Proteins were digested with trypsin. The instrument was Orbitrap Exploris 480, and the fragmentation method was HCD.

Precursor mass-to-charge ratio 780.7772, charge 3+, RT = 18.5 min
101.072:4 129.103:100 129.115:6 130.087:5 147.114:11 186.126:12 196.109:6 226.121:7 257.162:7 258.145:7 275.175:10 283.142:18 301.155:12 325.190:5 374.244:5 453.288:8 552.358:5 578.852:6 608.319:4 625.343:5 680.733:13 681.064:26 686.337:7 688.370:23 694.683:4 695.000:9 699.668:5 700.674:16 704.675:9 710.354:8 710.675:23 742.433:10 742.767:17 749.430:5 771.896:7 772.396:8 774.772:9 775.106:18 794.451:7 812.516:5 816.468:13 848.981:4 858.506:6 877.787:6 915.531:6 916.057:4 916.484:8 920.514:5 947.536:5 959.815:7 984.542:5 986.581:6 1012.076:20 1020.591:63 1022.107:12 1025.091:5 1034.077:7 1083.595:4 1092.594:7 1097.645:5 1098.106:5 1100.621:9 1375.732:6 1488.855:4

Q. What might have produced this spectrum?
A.
1. DGKPLNKVLFQNGLKGEQVQK: firm, 99%

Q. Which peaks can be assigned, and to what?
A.
- y1-H2O, 129.10
- y18^2+, 1020.59
- y18^3+ M+1, 681.06
- y6, 688.37
- y18-NH3^2+, 1012.08
- p-NH3^3+, 775.11
- b3-H2O, 283.14
- y18^3+, 680.73
- y7, 816.47
- b3, 301.16
- y1, 147.11
- y2, 275.18
- p-H2O^3+, 774.77
- y10, 1100.62
- internal KPLN, 453.29
- y14^2+, 794.45
- y2-H2O, 257.16
- y2-NH3, 258.15
- y12, 1375.73
- y9, 986.58
- y16^2+, 915.53
- y15^2+, 858.51
- internal PLN, 325.19
- y1-NH3, 130.09
- y3, 374.24
- b19-NH3^2+, 1025.09
- b6, 625.34
- internal PLNKV, 552.36
- y10-NH3, 1083.60
- Imm-Q, 101.07
- y13, 1488.86
- b6-NH3, 608.32